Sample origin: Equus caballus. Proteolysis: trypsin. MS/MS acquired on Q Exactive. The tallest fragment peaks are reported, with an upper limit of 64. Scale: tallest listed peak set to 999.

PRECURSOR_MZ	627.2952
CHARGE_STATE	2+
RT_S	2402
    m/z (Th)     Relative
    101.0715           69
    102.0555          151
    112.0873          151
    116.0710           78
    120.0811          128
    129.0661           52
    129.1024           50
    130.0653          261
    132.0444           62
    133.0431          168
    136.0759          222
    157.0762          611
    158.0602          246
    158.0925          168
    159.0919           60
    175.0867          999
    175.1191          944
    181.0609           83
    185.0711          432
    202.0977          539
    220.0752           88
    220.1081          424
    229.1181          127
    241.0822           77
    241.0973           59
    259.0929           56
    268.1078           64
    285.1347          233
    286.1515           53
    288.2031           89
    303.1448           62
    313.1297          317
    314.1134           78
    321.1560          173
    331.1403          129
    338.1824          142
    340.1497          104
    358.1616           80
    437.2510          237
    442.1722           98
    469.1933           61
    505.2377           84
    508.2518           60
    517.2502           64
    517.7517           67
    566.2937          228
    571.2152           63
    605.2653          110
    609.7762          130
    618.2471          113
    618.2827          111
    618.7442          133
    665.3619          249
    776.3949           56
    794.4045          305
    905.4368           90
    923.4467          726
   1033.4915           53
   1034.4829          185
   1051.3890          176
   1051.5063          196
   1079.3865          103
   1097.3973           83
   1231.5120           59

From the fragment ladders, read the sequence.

Precursor m/z 627.2952, charge 2+, neutral mass 1252.576 Da.

The y ladder begins at 19.018 (water plus a proton) and is read from the C-terminus:
y1 175.1191: +156.1013 = R
y2 338.1824: +163.0633 = Y
y3 437.2510: +99.0686 = V
y4 566.2937: +129.0427 = E
y5 665.3619: +99.0682 = V
y6 794.4045: +129.0426 = E
y7 923.4467: +129.0422 = E
y8 1051.5063: +128.0596 = Q
Final y -> MH+: 202.08 = possibly A + M, or D + S, or T + T (order not shown)

Result: [202.08]QEEVEVYR, incomplete where a mass is shown.

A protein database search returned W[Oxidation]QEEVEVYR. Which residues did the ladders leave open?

W[Oxidation] weighs 202.074, for the gap of 202.08.
The whole peptide comes to 1252.572 Da, against 1252.576 measured.

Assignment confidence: highly likely
Peak assignments:
  175.1191 y1 +R
  338.1824 y2 +Y
  437.2510 y3 +V
  566.2937 y4 +E
  665.3619 y5 +V
  794.4045 y6 +E
  923.4467 y7 +E
  1051.5063 y8 +Q
  331.1403 b2 +W[Oxidation]Q
  158.0925 y1-NH3
  321.1560 y2-NH3
  776.3949 y6-H2O
  905.4368 y7-H2O
  1033.4915 y8-H2O
  1034.4829 y8-NH3
  517.2502 y8-H2O²⁺
  313.1297 b2-H2O
  314.1134 b2-NH3
  442.1722 b3-H2O
  571.2152 b4-H2O
  175.0867 a1
  303.1448 a2
  618.2827 parent-H2O²⁺
  229.1181 EV internal
  241.0822 EE-H2O internal
  259.0929 EE internal
  340.1497 EEV-H2O internal
  358.1616 EEV internal
  101.0715 imm(Q)
  102.0555 imm(E)
  112.0873 imm(R-NH3)
  136.0759 imm(Y)
  159.0919 imm(W)
  517.7517 y8-H2O²⁺ iso1